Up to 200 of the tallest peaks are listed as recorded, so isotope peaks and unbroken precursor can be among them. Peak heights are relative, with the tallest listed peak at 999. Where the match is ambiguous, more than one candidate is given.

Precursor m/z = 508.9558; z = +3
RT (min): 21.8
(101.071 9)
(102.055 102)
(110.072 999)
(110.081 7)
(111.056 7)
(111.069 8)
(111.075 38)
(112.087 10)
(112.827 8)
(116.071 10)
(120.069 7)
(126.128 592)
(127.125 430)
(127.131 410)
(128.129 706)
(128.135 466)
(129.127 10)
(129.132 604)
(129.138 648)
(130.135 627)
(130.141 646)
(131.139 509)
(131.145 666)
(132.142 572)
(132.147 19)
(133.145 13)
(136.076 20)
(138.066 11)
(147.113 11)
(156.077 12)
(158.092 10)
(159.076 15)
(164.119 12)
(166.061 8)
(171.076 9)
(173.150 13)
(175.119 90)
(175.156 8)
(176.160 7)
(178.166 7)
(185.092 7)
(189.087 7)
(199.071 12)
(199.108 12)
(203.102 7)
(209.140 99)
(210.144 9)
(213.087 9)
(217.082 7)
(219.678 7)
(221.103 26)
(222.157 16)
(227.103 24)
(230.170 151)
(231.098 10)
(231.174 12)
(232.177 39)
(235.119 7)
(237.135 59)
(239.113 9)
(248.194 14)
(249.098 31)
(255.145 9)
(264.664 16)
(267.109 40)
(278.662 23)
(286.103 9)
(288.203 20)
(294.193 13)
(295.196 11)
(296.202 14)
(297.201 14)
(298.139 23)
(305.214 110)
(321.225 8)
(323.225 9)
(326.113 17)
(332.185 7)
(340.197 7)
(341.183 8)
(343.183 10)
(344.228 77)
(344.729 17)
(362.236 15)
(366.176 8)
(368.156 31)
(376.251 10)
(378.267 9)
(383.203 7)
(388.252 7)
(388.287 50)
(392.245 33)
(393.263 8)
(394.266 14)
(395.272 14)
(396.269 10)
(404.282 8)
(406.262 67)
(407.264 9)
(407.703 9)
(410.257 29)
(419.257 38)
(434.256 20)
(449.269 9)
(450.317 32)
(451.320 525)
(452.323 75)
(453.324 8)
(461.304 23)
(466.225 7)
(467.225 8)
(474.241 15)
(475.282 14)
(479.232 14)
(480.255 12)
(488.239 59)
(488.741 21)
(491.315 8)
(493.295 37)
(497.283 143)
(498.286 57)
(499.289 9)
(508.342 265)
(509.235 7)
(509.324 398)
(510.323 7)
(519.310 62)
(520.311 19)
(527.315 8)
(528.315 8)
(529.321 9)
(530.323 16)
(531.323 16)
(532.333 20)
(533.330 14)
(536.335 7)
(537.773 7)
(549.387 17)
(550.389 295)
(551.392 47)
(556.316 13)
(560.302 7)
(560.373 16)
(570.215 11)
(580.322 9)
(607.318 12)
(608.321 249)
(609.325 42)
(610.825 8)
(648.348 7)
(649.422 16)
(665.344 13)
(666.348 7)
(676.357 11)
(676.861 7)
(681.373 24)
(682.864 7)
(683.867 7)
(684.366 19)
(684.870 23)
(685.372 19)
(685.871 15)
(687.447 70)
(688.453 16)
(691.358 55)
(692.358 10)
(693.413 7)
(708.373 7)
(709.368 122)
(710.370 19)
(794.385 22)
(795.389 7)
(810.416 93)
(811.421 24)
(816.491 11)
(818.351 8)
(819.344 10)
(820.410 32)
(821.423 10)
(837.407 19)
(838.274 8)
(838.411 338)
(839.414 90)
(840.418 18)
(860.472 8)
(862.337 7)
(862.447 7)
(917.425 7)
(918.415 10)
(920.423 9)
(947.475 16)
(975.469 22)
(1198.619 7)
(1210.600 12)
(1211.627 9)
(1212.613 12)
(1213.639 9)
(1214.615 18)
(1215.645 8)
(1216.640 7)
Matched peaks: 451.32 is y1, 550.39 is y2, 687.45 is y3, 344.23 is y3++, 816.49 is y4, 560.30 is y7++, 406.26 is b1, 493.30 is b2, 608.32 is b3, 709.37 is b4, 838.41 is b5, 975.47 is b6, 488.24 is b6++, 537.77 is b7++, 475.28 is b2-H2O, 691.36 is b4-H2O, 479.23 is b6-H2O++, 378.27 is a1, 580.32 is a3, 681.37 is a4, 810.42 is a5, 947.48 is a6, 189.09 is internal DT-CO, 199.07 is internal DT-H2O, 203.10 is internal TE-CO, 209.14 is internal HV-CO, 213.09 is internal TE-H2O, 217.08 is internal DT, 231.10 is internal TE, 237.14 is internal HV, 239.11 is internal EH-CO, 249.10 is internal EH-H2O, 267.11 is internal EH, 366.18 is internal EHV, 368.16 is internal TEH, 467.23 is internal TEHV, 102.06 is immonium E, 110.07 is immonium H, 305.21 is intact tag, 126.13 is tag reporter, 127.13 is tag reporter, 127.13 is tag reporter, 128.13 is tag reporter, 128.14 is tag reporter, 129.13 is tag reporter, 129.13 is tag reporter, 129.14 is tag reporter, 130.14 is tag reporter, 130.14 is tag reporter, 131.14 is tag reporter, 131.15 is tag reporter, 132.14 is tag reporter, 132.15 is tag reporter, 133.15 is tag reporter, 210.14 is internal HV-CO isotope, 344.73 is y3++ isotope, 407.26 is b1 isotope, 452.32 is y1 isotope, 453.32 is y1 2nd isotope, 488.74 is b6++ isotope, 551.39 is y2 isotope, 609.33 is b3 isotope, 688.45 is y3 isotope, 692.36 is b4-H2O isotope, 710.37 is b4 isotope, 811.42 is a5 isotope, 839.41 is b5 isotope, 840.42 is b5 2nd isotope
Proposed peptide: [+304.2071]-TSDTEHVK[+304.2071] (secure)
Molecular formula: C53[13C]14H111N13[15N]4O22
Mass error: +1.0 ppm
Matched intensity: 80%
Bonds covered: 7 of 7
Observed mass: 1523.846 Da
Residues whose order the peaks leave open: none

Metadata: organism=Arabidopsis thaliana. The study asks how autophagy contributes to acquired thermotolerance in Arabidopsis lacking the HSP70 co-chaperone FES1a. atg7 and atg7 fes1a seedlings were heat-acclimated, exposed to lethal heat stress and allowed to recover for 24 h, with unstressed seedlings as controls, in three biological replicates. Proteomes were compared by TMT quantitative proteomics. Experimental condition: material: seedlings; medium: MS solid medium. The digesting enzyme was trypsin. The measurements used Q Exactive HF as the mass spectrometer and HCD for fragmentation.